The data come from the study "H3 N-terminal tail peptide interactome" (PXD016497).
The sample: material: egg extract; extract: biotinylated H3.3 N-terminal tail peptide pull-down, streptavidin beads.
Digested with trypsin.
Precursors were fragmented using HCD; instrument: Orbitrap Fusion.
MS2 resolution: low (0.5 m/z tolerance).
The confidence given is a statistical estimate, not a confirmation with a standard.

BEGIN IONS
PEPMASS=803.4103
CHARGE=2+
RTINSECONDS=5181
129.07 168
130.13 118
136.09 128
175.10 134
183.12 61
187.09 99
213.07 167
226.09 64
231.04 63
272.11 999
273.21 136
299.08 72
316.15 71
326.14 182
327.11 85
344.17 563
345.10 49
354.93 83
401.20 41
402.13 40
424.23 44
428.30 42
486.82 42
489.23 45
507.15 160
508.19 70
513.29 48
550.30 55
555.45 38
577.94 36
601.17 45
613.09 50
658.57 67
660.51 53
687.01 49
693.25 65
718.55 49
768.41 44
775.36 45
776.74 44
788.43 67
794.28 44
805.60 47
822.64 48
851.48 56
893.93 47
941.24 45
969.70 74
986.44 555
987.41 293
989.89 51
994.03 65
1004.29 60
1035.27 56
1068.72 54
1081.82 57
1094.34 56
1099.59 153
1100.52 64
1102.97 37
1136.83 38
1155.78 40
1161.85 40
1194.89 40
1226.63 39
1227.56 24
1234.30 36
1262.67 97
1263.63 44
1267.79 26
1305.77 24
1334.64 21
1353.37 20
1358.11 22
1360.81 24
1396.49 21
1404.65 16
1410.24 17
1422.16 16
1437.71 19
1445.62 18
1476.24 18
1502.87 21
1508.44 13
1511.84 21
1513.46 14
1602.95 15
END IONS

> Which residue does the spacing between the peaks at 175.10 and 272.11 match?
The gap amounts to 97.01; the matching residue is proline (P) at residue mass 97.05.

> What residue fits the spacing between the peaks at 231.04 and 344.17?
A gap of 113.13 fits leucine or isoleucine (L/I), residue mass 113.08.

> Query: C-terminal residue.
Arginine, written R.

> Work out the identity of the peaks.
136.09 -> imm(Y) | 175.10 -> y1 | 213.07 -> b2-H2O | 231.04 -> b2 | 272.11 -> y2 | 316.15 -> a3 | 326.14 -> b3-H2O | 344.17 -> b3 | 489.23 -> b4-H2O | 507.15 -> b4 | 508.19 -> b4 M+1 | 550.30 -> y10++ | 775.36 -> y7 | 986.44 -> y9 | 987.41 -> y9 M+1 | 1099.59 -> y10 | 1100.52 -> y10 M+1 | 1262.67 -> y11 | 1263.63 -> y11 M+1 | 1334.64 -> b12

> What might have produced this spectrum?
(+42.01)-STLYLPNSTSLDPR
Confidence in the match: 0.99

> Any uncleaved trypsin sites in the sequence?
Missed sites: 0.

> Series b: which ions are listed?
b2, b3, b4 and b12.